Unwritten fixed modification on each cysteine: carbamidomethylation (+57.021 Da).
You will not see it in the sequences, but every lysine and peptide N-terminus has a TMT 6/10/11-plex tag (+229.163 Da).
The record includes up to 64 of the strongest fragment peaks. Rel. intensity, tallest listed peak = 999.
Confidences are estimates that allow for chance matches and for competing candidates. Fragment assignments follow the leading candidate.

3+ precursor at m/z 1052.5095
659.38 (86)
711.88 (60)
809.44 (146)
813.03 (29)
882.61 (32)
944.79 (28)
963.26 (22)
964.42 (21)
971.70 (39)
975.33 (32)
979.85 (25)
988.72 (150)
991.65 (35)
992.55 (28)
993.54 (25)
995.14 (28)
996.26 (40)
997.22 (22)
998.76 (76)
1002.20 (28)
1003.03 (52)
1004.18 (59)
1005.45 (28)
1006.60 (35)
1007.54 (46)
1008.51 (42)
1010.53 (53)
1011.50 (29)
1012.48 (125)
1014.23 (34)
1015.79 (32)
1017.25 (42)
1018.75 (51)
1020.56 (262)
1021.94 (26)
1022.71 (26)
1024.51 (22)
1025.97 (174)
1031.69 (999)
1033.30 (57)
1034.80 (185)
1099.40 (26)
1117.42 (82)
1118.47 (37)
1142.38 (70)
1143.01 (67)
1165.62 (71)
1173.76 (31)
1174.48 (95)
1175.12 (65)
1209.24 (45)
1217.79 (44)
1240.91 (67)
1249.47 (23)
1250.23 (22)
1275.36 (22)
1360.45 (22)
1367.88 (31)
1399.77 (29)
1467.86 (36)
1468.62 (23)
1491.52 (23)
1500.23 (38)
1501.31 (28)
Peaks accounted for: none
Top hit: unidentified

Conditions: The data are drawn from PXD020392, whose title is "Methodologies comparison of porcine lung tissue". The sample under study is from Sus scrofa domesticus. The sample: material: lung tissue; tmt mix: control and hydrogen sulfide inhalation lung samples; fraction: fraction 4. Proteolysis was carried out with trypsin. Precursors were fragmented using CID; instrument: Orbitrap Fusion Lumos. Low-resolution MS/MS; allow 0.5 m/z on fragment masses.